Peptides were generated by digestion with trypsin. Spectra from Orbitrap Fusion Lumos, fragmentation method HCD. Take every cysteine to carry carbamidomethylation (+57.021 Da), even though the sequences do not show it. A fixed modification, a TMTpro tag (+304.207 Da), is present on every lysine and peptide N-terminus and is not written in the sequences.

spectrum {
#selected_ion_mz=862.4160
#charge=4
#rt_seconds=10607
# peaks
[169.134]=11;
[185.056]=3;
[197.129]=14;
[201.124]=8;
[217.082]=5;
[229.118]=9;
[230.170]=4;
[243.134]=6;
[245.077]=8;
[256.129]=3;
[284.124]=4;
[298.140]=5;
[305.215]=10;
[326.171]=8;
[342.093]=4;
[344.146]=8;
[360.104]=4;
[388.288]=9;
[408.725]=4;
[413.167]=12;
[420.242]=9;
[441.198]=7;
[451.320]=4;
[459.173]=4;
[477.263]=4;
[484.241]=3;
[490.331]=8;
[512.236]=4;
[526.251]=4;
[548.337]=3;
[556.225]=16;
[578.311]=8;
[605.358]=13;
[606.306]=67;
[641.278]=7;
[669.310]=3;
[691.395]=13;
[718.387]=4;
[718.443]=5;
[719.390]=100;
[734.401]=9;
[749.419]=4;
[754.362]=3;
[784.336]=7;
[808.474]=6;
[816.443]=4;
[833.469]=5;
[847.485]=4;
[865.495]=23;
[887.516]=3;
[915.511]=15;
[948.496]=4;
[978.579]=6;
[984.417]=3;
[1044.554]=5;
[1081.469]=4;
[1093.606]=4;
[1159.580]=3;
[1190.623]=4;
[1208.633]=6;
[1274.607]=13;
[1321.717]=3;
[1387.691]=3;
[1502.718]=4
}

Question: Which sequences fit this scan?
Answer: DGELPVEDDIDLS[+79.9663]DVELDDLGKDEL
Confidence in the match: near certain, 99%

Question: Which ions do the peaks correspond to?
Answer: y4 = 808.474, y5 = 865.495, y6 = 978.579, y7 = 1093.606, y8 = 1208.633, y9 = 1321.717, b1 = 420.242, b2 = 477.263, b3 = 606.306, b4 = 719.390, b5 = 816.443, b6 = 915.511, b7 = 1044.554, b8 = 1159.580, b9 = 1274.607, b10 = 1387.691, b11 = 1502.718, y2-H2O = 243.134, y5-H2O = 847.485, y8-H2O = 1190.623, a3 = 578.311, a4 = 691.395, a6 = 887.516, internal-PV-CO = 169.134, internal-PV = 197.129, internal-VE-CO = 201.124, internal-ED-CO = 217.082, internal-VE = 229.118, internal-ED = 245.077, internal-PVE = 326.171, internal-EDD-H2O = 342.093, internal-VED = 344.146, internal-EDD = 360.104, internal-PVED = 441.198, internal-VEDD = 459.173, internal-GK = 490.331, internal-KD = 548.337, internal-PVEDD = 556.225, internal-GKD = 605.358, internal-PVEDDI = 669.310, internal-DLGK = 718.443, internal-GKDE = 734.401, intact tag = 305.215

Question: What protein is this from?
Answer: Protein disulfide-isomerase A6 (PDIA6, Q15084), residues 416 to 440.